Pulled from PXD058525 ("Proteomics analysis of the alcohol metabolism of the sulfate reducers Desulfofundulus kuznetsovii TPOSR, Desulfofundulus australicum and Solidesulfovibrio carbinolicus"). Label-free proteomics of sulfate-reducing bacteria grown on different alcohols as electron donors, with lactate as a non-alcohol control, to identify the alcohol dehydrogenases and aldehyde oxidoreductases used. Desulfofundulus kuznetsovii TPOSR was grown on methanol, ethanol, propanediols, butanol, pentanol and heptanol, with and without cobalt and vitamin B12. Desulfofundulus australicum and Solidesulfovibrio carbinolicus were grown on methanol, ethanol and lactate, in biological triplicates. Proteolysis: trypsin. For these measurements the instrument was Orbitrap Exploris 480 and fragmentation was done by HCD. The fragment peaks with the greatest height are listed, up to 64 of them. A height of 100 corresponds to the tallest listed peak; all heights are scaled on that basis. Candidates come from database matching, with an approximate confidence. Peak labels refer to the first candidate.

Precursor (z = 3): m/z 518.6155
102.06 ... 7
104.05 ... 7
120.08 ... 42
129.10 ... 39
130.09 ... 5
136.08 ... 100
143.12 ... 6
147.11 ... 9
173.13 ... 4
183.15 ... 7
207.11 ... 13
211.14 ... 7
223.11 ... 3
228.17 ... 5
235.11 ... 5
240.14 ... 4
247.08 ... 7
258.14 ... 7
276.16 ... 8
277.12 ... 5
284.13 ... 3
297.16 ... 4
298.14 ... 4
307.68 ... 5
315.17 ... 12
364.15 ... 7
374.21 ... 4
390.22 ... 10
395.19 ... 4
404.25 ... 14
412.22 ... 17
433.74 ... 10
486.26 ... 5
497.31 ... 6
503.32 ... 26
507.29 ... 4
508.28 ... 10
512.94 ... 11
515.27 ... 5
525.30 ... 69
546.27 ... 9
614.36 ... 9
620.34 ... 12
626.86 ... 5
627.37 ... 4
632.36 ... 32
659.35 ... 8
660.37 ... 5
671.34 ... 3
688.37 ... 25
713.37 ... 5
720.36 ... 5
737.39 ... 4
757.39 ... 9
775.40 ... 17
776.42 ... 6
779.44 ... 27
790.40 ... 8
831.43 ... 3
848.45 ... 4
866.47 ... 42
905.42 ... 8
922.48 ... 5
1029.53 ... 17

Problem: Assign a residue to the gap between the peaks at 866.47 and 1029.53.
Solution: With a residue mass of 163.06, tyrosine (Y) matches the gap of 163.06.

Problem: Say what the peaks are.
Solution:
  147.11 y1 +K
  276.16 y2 +E
  404.25 y3 +K
  503.32 y4 +V
  632.36 y5 +E
  779.44 y6 +F
  390.22 y6++
  866.47 y7 +S
  433.74 y7++
  1029.53 y8 +Y
  515.27 y8++
  620.34 y10++ +PL
  713.37 y12++ +GE
  315.17 b3 +KGE
  412.22 b4 +P
  525.30 b5 +L
  688.37 b6 +Y
  775.40 b7 +S
  922.48 b8 +F
  129.10 y1-H2O
  130.09 y1-NH3
  258.14 y2-H2O
  614.36 y5-H2O
  307.68 y5-H2O++
  297.16 b3-H2O
  298.14 b3-NH3
  395.19 b4-NH3
  508.28 b5-NH3
  671.34 b6-NH3
  757.39 b7-H2O
  497.31 a5
  660.37 a6
  512.94 precursor-NH3+++
  183.15 internal-PL-CO
  207.11 internal-SF-CO
  211.14 internal-PL
  228.17 internal-VK
  235.11 internal-SF
  277.12 internal-FE
  284.13 internal-GEP
  364.15 internal-SFE
  374.21 internal-PLY
  486.26 internal-EVKE
  102.06 E immonium
  120.08 F immonium
  136.08 Y immonium

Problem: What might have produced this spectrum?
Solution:
1) KGEPLYSFEVKEK (99%)
Apparently also in the isolation window: MDMLNDAAR/2 at m/z 518.74, with b2 247.08, y5 546.27, y6 659.35, y7 790.40, y8 905.42